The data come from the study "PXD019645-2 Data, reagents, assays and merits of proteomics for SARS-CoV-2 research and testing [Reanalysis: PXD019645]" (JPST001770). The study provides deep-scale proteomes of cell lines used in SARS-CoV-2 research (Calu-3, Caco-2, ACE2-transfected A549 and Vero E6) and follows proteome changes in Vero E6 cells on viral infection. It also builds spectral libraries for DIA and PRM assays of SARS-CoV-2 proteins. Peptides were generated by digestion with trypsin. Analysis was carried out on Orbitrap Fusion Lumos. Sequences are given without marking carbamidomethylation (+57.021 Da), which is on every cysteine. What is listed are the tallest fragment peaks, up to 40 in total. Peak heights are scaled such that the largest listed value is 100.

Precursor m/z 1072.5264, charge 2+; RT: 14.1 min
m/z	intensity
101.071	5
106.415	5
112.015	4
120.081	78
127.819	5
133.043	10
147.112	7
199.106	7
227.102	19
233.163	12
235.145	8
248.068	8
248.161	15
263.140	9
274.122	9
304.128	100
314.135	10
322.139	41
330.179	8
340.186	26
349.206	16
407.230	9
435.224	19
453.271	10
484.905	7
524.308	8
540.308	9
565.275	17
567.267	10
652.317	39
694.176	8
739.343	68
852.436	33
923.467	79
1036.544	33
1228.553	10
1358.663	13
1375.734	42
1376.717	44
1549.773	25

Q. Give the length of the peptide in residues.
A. Residues: 20.

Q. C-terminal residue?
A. Residue: lysine (K).

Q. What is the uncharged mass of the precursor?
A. That works out to 2143.038 Da: (m/z − 1.00728) × 2.

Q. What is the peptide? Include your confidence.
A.
#1 SSFLCSSPELIALSSSETTK	99%

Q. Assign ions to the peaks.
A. 147.112 y1 | 248.161 y2 | 349.206 y3 | 565.275 y5 | 652.317 y6 | 739.343 y7 | 852.436 y8 | 923.467 y9 | 1036.544 y10 | 1375.734 y13 | 1549.773 y15 | 322.139 b3 | 435.224 b4 | 304.128 b3-18 | 407.230 a4 | 199.106 int PE-28 | 227.102 int PE | 248.068 int CS | 274.122 int LC | 314.135 int SPE | 340.186 int PEL | 453.271 int PELI | 524.308 int PELIA | 120.081 imm. F | 133.043 imm. C(cam)

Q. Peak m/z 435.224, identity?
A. You are looking at b4 at m/z 435.224, which corresponds to the first 4 residues (SSFL), charge 1+.

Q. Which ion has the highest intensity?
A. You are looking at b3-18 at m/z 304.128, which corresponds to the first 3 residues (SSF), charge 1+ after loss of water.

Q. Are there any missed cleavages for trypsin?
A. No, none.

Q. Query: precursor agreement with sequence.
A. Calc. m/z 1072.5250, error +1.3 ppm.